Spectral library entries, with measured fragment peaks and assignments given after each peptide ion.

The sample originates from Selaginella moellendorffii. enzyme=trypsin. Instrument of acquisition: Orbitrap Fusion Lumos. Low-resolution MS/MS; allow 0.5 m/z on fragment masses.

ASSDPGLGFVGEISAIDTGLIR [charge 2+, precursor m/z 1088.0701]
559.50;6 = y5
674.53;13 = y6
787.62;7 = y7
832.53;10 = b9
833.60;5 = b9 isotope
858.63;8 = y8
899.21;11 = y18-H2O 2+
908.45;100 = y18 2+
909.26;19
931.69;18 = b10
932.72;5 = b10 isotope
945.76;20 = y9
946.87;11 = y9 isotope
957.20;9
973.11;4
982.65;6
988.82;4 = b11
993.54;7
1000.18;4
1001.32;6
1044.97;5
1048.13;5
1053.43;12
1054.33;13
1055.52;15
1056.58;7
1057.91;4
1058.86;11 = y10
1059.90;7 = y10 isotope
1062.97;5
1065.32;8
1066.15;85
1066.77;57
1067.59;11
1070.34;17
1071.12;8
1072.80;8
1117.75;5 = b12
1156.78;41
1157.91;20
1158.82;8
1159.75;5
1187.82;5 = y11
1188.69;7
1230.74;12 = b13
1231.68;10 = b13 isotope
1244.95;32 = y12
1245.94;18 = y12 isotope
1246.98;5
1317.94;5 = b14
1325.89;5 = y13-H2O
1330.97;6
1344.05;22 = y13
1345.04;10 = y13 isotope
1346.09;5
1376.14;4
1380.71;4
1491.17;9 = y14
1492.26;4 = y14 isotope
1503.10;6
1548.19;17 = y15
1549.11;11 = y15 isotope
1550.12;4
1815.15;5 = y18
Chance of being right: 99%

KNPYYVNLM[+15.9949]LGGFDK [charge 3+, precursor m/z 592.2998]
355.13;10
392.46;12 = y7 2+
440.21;7
448.86;23 = y8 2+
449.57;11
466.38;14 = y4
483.00;9
488.64;11
497.08;40 = b8 2+
497.90;7
503.40;12 = b4
505.95;32 = y9 2+
523.40;80 = y5
524.40;18 = y5 isotope
550.04;8
555.55;18 = y10 2+
556.55;30
562.08;41
563.05;8
565.35;22
566.17;7
570.56;100 = b9 2+
571.53;34
574.64;8
577.39;7
580.92;35
583.41;9
584.55;8
613.17;13
618.59;26
619.54;28
620.50;10
627.18;60 = b10 2+
628.05;16
636.53;69 = y6
637.49;32 = y6 isotope
638.38;7
655.34;12
656.07;14
666.48;38 = b5
667.51;16 = b5 isotope
684.17;9 = b12 2+
749.58;8
757.86;21
758.62;14
765.56;29 = b6
766.72;26
767.71;20
781.71;7
783.52;72 = y7
784.55;28 = y7 isotope
785.63;10
815.34;37 = b14 2+
816.23;16
824.27;9 = y14 2+
879.65;34 = b7
880.62;21 = b7 isotope
896.65;17 = y8
897.70;9 = y8 isotope
992.74;7 = b8
993.69;9
1010.70;21 = y9
1011.72;17 = y9 isotope
1012.75;10
Chance of being right: 99%

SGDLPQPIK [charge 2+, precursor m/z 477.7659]
260.14;14 = b3 or y2
345.31;12
353.32;7
357.37;18 = y3
362.22;8
363.04;9
373.24;19 = b4
408.72;5
428.72;10
442.64;6
447.11;7
454.67;5
455.50;8
456.39;5
458.50;9
459.43;18
460.37;23
461.42;13
462.64;6
463.66;12
465.05;12
466.10;26
467.04;12
468.14;67
469.02;100 = parent-H2O 2+
469.90;20
471.26;25
472.02;8
496.40;5
530.92;7
531.64;5
549.38;5
552.19;5
557.22;5
566.42;7
577.31;7
580.56;5
582.54;50 = y5
583.48;20 = y5 isotope
598.54;20 = b6
599.55;11
601.65;11
608.16;32
610.46;5
611.44;5
614.64;5
622.51;8
631.72;9
650.59;6
653.17;6
659.12;5
675.47;8
677.50;7
695.65;13 = y6
712.50;6
723.59;8
724.68;11
725.48;5
741.67;8
742.66;13
775.61;6
790.52;5 = b8-H2O
808.62;23 = b8
810.80;7
Chance of being right: 99%